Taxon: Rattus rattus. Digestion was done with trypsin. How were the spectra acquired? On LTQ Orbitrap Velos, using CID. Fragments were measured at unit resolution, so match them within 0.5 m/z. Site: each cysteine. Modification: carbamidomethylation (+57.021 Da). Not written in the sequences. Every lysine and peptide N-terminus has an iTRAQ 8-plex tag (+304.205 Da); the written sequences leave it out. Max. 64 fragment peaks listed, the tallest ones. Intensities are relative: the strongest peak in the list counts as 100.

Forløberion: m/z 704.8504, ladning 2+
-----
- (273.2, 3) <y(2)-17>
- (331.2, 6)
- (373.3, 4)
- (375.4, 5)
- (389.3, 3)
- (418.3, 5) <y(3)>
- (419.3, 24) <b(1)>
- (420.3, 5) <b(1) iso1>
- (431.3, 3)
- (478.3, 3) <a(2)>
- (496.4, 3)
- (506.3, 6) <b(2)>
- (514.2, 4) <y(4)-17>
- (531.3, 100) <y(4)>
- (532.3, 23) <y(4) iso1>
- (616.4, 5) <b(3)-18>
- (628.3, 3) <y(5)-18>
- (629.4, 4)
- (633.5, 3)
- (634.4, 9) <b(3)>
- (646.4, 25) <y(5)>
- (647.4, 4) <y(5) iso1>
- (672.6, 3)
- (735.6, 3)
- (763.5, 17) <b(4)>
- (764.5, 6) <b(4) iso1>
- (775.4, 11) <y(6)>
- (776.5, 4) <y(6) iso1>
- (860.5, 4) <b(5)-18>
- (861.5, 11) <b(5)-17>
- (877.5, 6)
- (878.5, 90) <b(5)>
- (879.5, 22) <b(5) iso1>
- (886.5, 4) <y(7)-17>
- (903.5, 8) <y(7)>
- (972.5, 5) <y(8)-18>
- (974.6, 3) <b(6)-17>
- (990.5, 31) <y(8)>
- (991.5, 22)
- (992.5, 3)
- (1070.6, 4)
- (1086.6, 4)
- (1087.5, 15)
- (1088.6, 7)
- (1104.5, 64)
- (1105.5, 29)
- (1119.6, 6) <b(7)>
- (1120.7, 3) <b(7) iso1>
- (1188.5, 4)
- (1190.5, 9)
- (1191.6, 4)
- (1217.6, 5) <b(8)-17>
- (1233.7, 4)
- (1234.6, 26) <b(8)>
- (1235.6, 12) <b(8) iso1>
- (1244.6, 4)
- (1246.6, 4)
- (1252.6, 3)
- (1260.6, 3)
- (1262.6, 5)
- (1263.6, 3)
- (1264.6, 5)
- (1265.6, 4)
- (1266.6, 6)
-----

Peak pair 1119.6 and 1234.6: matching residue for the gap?
The gap comes to 115.0. The residue that fits is aspartate (D), residue mass 115.0.

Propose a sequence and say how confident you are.
NSQEDLQDR
Match confidence: 0.99
Other contenders: none found